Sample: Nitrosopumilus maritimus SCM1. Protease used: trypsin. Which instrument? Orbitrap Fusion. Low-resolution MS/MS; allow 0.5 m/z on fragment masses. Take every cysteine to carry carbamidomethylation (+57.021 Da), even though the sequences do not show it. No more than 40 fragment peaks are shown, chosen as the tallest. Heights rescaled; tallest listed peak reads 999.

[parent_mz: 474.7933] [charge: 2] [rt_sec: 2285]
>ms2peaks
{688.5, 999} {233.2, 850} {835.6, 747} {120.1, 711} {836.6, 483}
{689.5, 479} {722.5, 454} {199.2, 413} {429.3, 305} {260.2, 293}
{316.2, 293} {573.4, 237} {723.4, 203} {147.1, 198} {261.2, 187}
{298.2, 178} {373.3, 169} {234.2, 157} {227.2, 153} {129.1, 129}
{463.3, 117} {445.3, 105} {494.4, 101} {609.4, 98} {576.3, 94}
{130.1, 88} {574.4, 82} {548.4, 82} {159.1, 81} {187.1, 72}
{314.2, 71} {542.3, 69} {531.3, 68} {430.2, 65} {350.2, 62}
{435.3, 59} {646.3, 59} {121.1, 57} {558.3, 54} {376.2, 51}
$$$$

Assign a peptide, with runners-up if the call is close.
LFDSLLLK, probability 99%

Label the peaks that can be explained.
y6 at 688.5; a2 at 233.2; y7 at 835.6; imm F at 120.1; y7 iso1 at 836.6; y2 at 260.2; y5 at 573.4; y1 at 147.1; b2 at 261.2; y3 at 373.3; y1-H2O at 129.1; b4 at 463.3; b4-H2O at 445.3; b5 at 576.3; y5 iso1 at 574.4; a5 at 548.4; a4 at 435.3; b5-H2O at 558.3; b3 at 376.2